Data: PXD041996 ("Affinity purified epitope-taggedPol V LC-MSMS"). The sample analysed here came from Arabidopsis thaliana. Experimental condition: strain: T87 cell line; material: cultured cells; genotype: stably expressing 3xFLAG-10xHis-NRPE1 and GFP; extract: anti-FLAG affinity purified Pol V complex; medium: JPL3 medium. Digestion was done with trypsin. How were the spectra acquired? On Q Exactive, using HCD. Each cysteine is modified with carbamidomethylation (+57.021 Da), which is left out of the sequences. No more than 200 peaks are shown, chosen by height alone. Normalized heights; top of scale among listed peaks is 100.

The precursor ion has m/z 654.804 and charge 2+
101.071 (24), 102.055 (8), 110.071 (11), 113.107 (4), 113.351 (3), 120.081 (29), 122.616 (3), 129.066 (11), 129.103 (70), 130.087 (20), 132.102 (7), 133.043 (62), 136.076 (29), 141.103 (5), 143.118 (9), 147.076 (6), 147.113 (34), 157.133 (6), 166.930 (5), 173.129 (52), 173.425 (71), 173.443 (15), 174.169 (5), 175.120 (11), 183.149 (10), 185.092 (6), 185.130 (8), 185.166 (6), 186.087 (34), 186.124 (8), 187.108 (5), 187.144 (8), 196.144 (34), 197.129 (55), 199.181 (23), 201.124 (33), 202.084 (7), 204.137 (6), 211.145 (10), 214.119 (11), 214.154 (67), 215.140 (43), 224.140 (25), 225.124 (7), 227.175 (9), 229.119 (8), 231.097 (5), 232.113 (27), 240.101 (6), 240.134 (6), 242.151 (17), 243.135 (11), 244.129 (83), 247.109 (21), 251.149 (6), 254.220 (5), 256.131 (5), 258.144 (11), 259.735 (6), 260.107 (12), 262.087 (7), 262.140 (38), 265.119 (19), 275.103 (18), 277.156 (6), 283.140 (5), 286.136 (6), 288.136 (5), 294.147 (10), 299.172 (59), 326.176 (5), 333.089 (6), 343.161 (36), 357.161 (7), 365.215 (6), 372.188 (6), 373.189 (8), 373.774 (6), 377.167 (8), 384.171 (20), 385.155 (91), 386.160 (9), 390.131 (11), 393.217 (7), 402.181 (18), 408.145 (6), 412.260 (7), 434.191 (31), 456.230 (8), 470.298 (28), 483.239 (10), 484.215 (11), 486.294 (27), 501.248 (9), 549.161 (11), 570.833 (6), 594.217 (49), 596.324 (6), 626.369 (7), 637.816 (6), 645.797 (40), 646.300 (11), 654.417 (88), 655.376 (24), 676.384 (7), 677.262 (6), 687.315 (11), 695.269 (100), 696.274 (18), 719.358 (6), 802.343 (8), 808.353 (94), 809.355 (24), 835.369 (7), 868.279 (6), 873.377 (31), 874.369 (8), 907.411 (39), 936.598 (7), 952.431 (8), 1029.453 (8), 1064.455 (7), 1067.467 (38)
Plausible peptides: {"QLCVITCGDDK": "99%"}
Modifications: only the fixed ones
Interpreted peaks: 147.113 -> y1; 262.140 -> y2; 377.167 -> y3; 434.191 -> y4; 594.217 -> y5; 695.269 -> y6; 808.353 -> y7; 907.411 -> y8; 1067.467 -> y9; 242.151 -> b2; 402.181 -> b3; 501.248 -> b4; 129.103 -> y1-18; 130.087 -> y1-17; 244.129 -> y2-18; 677.262 -> y6-18; 224.140 -> b2-18; 225.124 -> b2-17; 384.171 -> b3-18; 385.155 -> b3-17; 483.239 -> b4-18; 484.215 -> b4-17; 596.324 -> b5-18; 1029.453 -> b9-18; 101.071 -> a1; 214.154 -> a2; 645.797 -> parent-18^2; 187.144 -> int. IT-28; 197.129 -> int. IT-18; 215.140 -> int. IT; 232.113 -> int. CV-28; 260.107 -> int. CV; 262.087 -> int. TC; 333.089 -> int. CGD; 373.189 -> int. LCV; 133.043 -> C(cam) immonium; 386.160 -> b3-17 iso1; 646.300 -> parent-18^2 iso1; 696.274 -> y6 iso1; 809.355 -> y7 iso1